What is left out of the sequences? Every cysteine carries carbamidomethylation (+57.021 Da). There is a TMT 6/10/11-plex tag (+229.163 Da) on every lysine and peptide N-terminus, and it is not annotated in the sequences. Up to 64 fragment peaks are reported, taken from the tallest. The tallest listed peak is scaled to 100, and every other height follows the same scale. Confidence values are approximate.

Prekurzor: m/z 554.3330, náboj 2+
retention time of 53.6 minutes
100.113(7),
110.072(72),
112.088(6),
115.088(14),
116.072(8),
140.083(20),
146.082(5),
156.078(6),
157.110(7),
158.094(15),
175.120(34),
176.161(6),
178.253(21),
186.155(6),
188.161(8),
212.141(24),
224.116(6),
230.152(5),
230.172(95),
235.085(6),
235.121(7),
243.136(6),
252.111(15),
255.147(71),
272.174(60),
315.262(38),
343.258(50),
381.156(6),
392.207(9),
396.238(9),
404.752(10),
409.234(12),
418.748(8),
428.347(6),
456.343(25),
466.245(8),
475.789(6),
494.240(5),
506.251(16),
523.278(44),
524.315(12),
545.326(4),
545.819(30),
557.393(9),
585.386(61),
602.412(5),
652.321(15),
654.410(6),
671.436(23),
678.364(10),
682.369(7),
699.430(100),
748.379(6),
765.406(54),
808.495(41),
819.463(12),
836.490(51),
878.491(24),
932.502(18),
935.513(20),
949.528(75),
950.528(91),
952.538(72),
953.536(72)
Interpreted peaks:
* 175.120 = y1
* 272.174 = y2
* 409.234 = y3
* 523.278 = y4
* 652.321 = y5
* 765.406 = y6
* 343.258 = b1
* 456.343 = b2
* 585.386 = b3
* 699.430 = b4
* 836.490 = b5
* 418.748 = b5^2
* 157.110 = y1-18
* 158.094 = y1-17
* 255.147 = y2-17
* 392.207 = y3-17
* 506.251 = y4-17
* 748.379 = y6-17
* 819.463 = b5-17
* 315.262 = a1
* 428.347 = a2
* 557.393 = a3
* 671.436 = a4
* 808.495 = a5
* 545.326 = parent-18^2
* 545.819 = parent-17^2
* 224.116 = NH-28 internal
* 235.121 = HP internal
* 243.136 = LE internal
* 252.111 = NH internal
* 381.156 = ENH internal
* 494.240 = LENH internal
* 110.072 = imm H
* 112.088 = imm R-17
* 230.172 = whole tag
Match: ILENHPR
Confidence in the match: 99%
Alternatives: n/a
Mods: only the fixed ones; Explained intensity: 64%; Bonds covered: 6 of 6; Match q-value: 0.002; Precursor neutral mass: 1106.651 Da; Residues whose order the peaks leave open: none

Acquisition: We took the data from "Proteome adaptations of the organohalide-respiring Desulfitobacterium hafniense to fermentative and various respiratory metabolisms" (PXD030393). The sample was obtained from Desulfitobacterium hafniense DCB-2. Sample details: strain: DCB-2; material: cells; extract: OFF-Gel peptide fraction; fraction: 10. Protease for the digest: trypsin. Instrument: Orbitrap Fusion Lumos, HCD.